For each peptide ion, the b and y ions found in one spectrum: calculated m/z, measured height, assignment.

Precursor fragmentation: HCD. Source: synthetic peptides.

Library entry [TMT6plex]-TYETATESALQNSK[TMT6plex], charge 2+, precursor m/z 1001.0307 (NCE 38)
m_z 331.218 I 989 ion b1+ / m_z 376.276 I 659 ion y1+ / m_z 463.308 I 669 ion y2+ / m_z 494.281 I 500 ion b2+
m_z 577.351 I 709 ion y3+ / m_z 623.324 I 999 ion b3+ / m_z 705.409 I 519 ion y4+ / m_z 724.371 I 529 ion b4+
m_z 795.409 I 460 ion b5+ / m_z 818.493 I 330 ion y5+ / m_z 889.530 I 210 ion y6+ / m_z 896.456 I 270 ion b6+
m_z 976.562 I 320 ion y7+ / m_z 1025.499 I 310 ion b7+ / m_z 1105.605 I 150 ion y8+ / m_z 1112.531 I 320 ion b8+
m_z 1183.568 I 250 ion b9+ / m_z 1206.653 I 210 ion y9+ / m_z 1277.690 I 140 ion y10+ / m_z 1296.652 I 160 ion b10+
m_z 1378.738 I 140 ion y11+ / m_z 1424.711 I 80 ion b11+ / m_z 1507.780 I 60 ion y12+ / m_z 1538.754 I 30 ion b12+
m_z 1625.786 I 20 ion b13+ / m_z 1670.844 I 50 ion y13+

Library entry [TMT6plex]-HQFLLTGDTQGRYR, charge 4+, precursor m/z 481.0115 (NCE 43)
m_z 175.119 I 220 ion y1+ / m_z 184.118 I 130 ion b1++ / m_z 247.645 I 20 ion y3++ / m_z 248.147 I 559 ion b2++
m_z 321.682 I 140 ion b3++ / m_z 338.182 I 100 ion y2+ / m_z 340.185 I 40 ion y5++ / m_z 367.229 I 999 ion b1+
m_z 378.224 I 20 ion b4++ / m_z 390.709 I 519 ion y6++ / m_z 448.223 I 20 ion y7++ / m_z 476.733 I 120 ion y8++
m_z 494.283 I 40 ion y3+ / m_z 495.288 I 669 ion b2+ / m_z 527.257 I 250 ion y9++ / m_z 551.305 I 30 ion y4+
m_z 583.799 I 130 ion y10++ / m_z 640.341 I 50 ion y11++ / m_z 642.356 I 220 ion b3+ / m_z 679.363 I 10 ion y5+
m_z 755.440 I 40 ion b4+ / m_z 780.411 I 20 ion y6+ / m_z 952.460 I 20 ion y8+

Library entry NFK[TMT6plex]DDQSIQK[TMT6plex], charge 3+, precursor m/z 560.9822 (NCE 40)
m_z 262.119 I 40 ion b2+ / m_z 310.192 I 30 ion b3++ / m_z 376.276 I 869 ion y1+ / m_z 504.334 I 999 ion y2+
m_z 617.418 I 280 ion y3+ / m_z 619.377 I 100 ion b3+ / m_z 704.450 I 310 ion y4+ / m_z 710.414 I 40 ion y8++
m_z 734.403 I 130 ion b4+ / m_z 849.430 I 190 ion b5+ / m_z 977.489 I 50 ion b6+ / m_z 1064.521 I 40 ion b7+

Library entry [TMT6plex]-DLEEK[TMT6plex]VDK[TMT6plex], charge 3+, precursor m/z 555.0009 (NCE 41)
m_z 246.155 I 20 ion y2++ / m_z 345.197 I 599 ion b1+ / m_z 376.276 I 999 ion y1+ / m_z 458.281 I 180 ion b2+
m_z 491.303 I 280 ion y2+ / m_z 537.316 I 140 ion b5++ / m_z 538.839 I 90 ion y5++ / m_z 586.850 I 60 ion b6++
m_z 587.324 I 300 ion b3+ / m_z 590.371 I 230 ion y3+ / m_z 603.361 I 80 ion y6++ / m_z 644.363 I 340 ion b7++
m_z 659.903 I 250 ion y7++ / m_z 716.366 I 220 ion b4+

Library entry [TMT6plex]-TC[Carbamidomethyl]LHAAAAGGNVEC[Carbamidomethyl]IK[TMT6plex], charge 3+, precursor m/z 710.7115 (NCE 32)
m_z 325.199 I 20 ion y3++ / m_z 331.218 I 20 ion b1+ / m_z 371.199 I 889 ion b4++ / m_z 376.276 I 529 ion y1+
m_z 406.718 I 839 ion b5++ / m_z 442.237 I 999 ion b6++ / m_z 477.755 I 789 ion b7++ / m_z 489.360 I 270 ion y2+
m_z 491.249 I 100 ion b2+ / m_z 513.274 I 280 ion b8++ / m_z 541.784 I 170 ion b9++ / m_z 570.295 I 190 ion b10++
m_z 604.333 I 320 ion b3+ / m_z 627.317 I 450 ion b11++ / m_z 649.390 I 509 ion y3+ / m_z 676.851 I 140 ion b12++
m_z 741.392 I 230 ion b4+ / m_z 778.433 I 609 ion y4+ / m_z 812.429 I 130 ion b5+ / m_z 821.387 I 20 ion b14++
m_z 877.501 I 150 ion y5+ / m_z 883.466 I 110 ion b6+ / m_z 954.503 I 90 ion b7+ / m_z 991.544 I 70 ion y6+
m_z 1025.540 I 50 ion b8+ / m_z 1048.566 I 90 ion y7+ / m_z 1082.561 I 20 ion b9+ / m_z 1105.587 I 230 ion y8+
m_z 1139.583 I 20 ion b10+ / m_z 1176.624 I 130 ion y9+ / m_z 1247.661 I 80 ion y10+ / m_z 1253.626 I 30 ion b11+
m_z 1318.699 I 50 ion y11+ / m_z 1389.736 I 20 ion y12+

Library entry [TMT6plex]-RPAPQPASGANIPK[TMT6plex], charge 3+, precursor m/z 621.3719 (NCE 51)
m_z 193.639 I 30 ion b1++ / m_z 237.168 I 40 ion y2++ / m_z 242.166 I 20 ion b2++ / m_z 277.684 I 110 ion b3++
m_z 326.211 I 200 ion b4++ / m_z 376.276 I 340 ion y1+ / m_z 386.271 I 250 ion b1+ / m_z 390.240 I 390 ion b5++
m_z 438.766 I 220 ion b6++ / m_z 473.328 I 999 ion y2+ / m_z 474.285 I 90 ion b7++ / m_z 483.324 I 40 ion b2+
m_z 517.801 I 100 ion b8++ / m_z 546.312 I 110 ion b9++ / m_z 554.361 I 80 ion b3+ / m_z 581.830 I 10 ion b10++
m_z 586.413 I 20 ion y3+ / m_z 638.852 I 10 ion b11++ / m_z 651.414 I 100 ion b4+ / m_z 779.473 I 190 ion b5+
m_z 1091.616 I 20 ion b9+ / m_z 1276.696 I 30 ion b11+

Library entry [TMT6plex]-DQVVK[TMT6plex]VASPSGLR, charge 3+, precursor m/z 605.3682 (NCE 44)
m_z 175.119 I 999 ion y1+ / m_z 288.203 I 50 ion y2+ / m_z 344.193 I 30 ion y7++ / m_z 345.197 I 789 ion b1+
m_z 432.257 I 40 ion y4+ / m_z 473.256 I 619 ion b2+ / m_z 514.829 I 420 ion b5++ / m_z 529.309 I 170 ion y5+
m_z 564.363 I 190 ion b6++ / m_z 572.324 I 390 ion b3+ / m_z 599.882 I 180 ion b7++ / m_z 616.341 I 110 ion y6+
m_z 621.890 I 50 ion y10++ / m_z 643.398 I 170 ion b8++ / m_z 671.393 I 210 ion b4+ / m_z 687.378 I 170 ion y7+
m_z 735.440 I 60 ion b10++ / m_z 763.951 I 20 ion b11++ / m_z 786.447 I 120 ion y8+ / m_z 820.493 I 30 ion b12++
m_z 1028.651 I 10 ion b5+ / m_z 1143.705 I 30 ion y9+ / m_z 1242.773 I 20 ion y10+

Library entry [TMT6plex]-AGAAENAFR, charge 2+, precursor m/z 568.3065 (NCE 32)
m_z 175.119 I 999 ion y1+ / m_z 301.207 I 390 ion b1+ / m_z 322.187 I 60 ion y2+ / m_z 358.229 I 80 ion b2+
m_z 393.224 I 60 ion y3+ / m_z 429.266 I 170 ion b3+ / m_z 500.303 I 220 ion b4+ / m_z 507.267 I 460 ion y4+
m_z 629.346 I 539 ion b5+ / m_z 636.310 I 40 ion y5+ / m_z 707.347 I 60 ion y6+ / m_z 743.389 I 270 ion b6+
m_z 778.384 I 30 ion y7+ / m_z 814.426 I 420 ion b7+ / m_z 835.406 I 240 ion y8+ / m_z 961.494 I 220 ion b8+

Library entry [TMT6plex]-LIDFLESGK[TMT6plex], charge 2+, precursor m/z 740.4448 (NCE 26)
m_z 343.254 I 260 ion b1+ / m_z 376.276 I 50 ion y1+ / m_z 433.297 I 80 ion y2+ / m_z 456.338 I 310 ion b2+
m_z 520.329 I 310 ion y3+ / m_z 571.365 I 999 ion b3+ / m_z 649.372 I 190 ion y4+ / m_z 718.434 I 160 ion b4+
m_z 762.456 I 80 ion y5+ / m_z 831.518 I 250 ion b5+ / m_z 909.524 I 959 ion y6+ / m_z 960.560 I 300 ion b6+
m_z 1024.551 I 270 ion y7+ / m_z 1047.592 I 60 ion b7+ / m_z 1137.635 I 330 ion y8+